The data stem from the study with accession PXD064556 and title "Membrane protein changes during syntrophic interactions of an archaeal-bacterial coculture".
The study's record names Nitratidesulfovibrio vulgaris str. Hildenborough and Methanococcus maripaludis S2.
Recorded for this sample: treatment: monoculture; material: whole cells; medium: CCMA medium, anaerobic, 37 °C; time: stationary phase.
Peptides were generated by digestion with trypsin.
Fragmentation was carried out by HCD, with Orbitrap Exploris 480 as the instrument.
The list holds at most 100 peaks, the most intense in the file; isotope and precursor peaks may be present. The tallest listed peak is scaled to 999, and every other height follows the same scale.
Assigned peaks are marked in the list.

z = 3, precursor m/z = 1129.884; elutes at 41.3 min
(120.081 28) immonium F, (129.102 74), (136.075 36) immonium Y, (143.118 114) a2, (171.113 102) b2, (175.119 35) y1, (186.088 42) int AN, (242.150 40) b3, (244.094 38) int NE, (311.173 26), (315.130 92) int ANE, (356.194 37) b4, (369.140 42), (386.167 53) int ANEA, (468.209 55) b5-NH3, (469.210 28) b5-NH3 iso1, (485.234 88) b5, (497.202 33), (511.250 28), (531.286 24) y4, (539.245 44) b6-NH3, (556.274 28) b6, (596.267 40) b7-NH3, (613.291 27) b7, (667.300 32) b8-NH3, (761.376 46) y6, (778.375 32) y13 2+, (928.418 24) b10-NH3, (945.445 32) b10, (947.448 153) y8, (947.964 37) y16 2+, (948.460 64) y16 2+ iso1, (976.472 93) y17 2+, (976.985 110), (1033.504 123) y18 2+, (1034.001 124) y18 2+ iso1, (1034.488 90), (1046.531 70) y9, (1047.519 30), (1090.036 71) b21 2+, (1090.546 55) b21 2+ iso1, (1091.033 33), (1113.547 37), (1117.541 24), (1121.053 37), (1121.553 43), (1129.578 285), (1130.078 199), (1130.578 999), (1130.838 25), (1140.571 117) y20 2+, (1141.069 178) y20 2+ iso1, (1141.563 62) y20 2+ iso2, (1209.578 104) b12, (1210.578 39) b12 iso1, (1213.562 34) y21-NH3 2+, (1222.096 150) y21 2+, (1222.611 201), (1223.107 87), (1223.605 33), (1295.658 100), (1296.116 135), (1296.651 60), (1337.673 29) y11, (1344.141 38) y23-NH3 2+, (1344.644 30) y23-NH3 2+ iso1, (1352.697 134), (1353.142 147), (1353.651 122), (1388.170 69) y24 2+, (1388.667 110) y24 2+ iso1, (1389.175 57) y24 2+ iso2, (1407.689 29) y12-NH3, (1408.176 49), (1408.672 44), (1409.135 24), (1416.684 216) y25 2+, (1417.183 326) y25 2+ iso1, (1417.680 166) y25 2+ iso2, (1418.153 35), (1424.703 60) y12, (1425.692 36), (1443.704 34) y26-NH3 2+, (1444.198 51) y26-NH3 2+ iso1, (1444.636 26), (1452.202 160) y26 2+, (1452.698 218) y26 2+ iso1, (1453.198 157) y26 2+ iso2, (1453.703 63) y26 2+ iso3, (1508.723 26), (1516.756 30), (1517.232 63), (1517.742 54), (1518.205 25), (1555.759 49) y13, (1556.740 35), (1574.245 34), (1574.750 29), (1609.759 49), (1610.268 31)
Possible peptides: {"AVANEAGANFYTINGPEIMSKYVGETEENLR": "uncertain, 50%", "AVANEAGANFYTINGPELMSKYVGETEENLR": "uncertain, 50%"}
Leucine and isoleucine cannot be told apart here.